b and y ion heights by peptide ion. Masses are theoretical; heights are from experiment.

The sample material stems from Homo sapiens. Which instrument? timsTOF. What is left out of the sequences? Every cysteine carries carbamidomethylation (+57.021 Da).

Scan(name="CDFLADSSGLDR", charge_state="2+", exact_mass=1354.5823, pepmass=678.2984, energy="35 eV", data=[(276.065, 35.33, "b2"), (423.133, 100.00, "b3"), (460.251, 31.20, "y4"), (536.217, 59.62, "b4"), (547.283, 40.36, "y5"), (607.254, 39.45, "b5"), (634.315, 32.10, "y6"), (722.281, 29.81, "b6"), (749.342, 52.29, "y7"), (820.380, 83.01, "y8"), (933.464, 5.96, "y9"), (1080.532, 22.47, "y10")])

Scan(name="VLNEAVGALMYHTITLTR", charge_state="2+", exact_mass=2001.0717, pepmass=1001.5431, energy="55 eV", data=[(327.203, 50.00, "b3"), (389.251, 86.87, "y3"), (456.245, 46.48, "b4"), (490.298, 44.73, "y4"), (527.282, 53.52, "b5"), (603.382, 62.30, "y5"), (626.351, 100.00, "b6"), (683.372, 19.30, "b7"), (704.430, 38.60, "y6"), (754.409, 52.64, "b8"), (841.489, 15.78, "y7"), (867.493, 43.85, "b9"), (1004.552, 37.72, "y8"), (1135.593, 52.64, "y9"), (1248.677, 33.33, "y10"), (1319.714, 86.87, "y11"), (1376.735, 28.08, "y12"), (1475.804, 18.42, "y13")])

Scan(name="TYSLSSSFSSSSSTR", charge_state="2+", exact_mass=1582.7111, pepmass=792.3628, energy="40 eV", data=[(265.118, 31.45, "b2"), (352.150, 66.02, "b3"), (450.231, 63.53, "y4"), (537.263, 54.74, "y5"), (552.266, 19.49, "b5"), (624.295, 100.00, "y6"), (711.327, 27.05, "y7"), (726.330, 30.20, "b7"), (858.395, 25.78, "y8"), (945.427, 49.68, "y9"), (960.431, 47.80, "b9"), (1032.459, 37.74, "y10"), (1047.463, 8.18, "b10"), (1119.491, 33.33, "y11"), (1319.607, 42.77, "y13")])

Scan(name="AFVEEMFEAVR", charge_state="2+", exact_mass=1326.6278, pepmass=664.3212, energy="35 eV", data=[(219.113, 69.92, "b2"), (318.181, 72.71, "b3"), (447.224, 68.55, "b4"), (474.267, 53.86, "y4"), (576.266, 35.67, "b5"), (621.336, 100.00, "y5"), (752.376, 39.16, "y6"), (881.419, 53.12, "y7"), (1010.461, 22.38, "y8"), (1109.530, 74.80, "y9")])

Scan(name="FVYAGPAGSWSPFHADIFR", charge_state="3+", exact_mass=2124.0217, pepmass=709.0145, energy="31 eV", data=[(247.144, 78.96, "b2"), (410.207, 46.48, "b3"), (501.761, 71.92, "y8^2+"), (538.266, 40.36, "b5"), (621.336, 29.83, "y5"), (745.862, 64.89, "y13^2+"), (794.389, 81.59, "y14^2+"), (822.900, 59.67, "y15^2+"), (858.418, 100.00, "y16^2+"), (939.950, 81.59, "y17^2+"), (989.484, 50.88, "y18^2+"), (1002.516, 58.79, "y8"), (1089.548, 21.06, "y9")])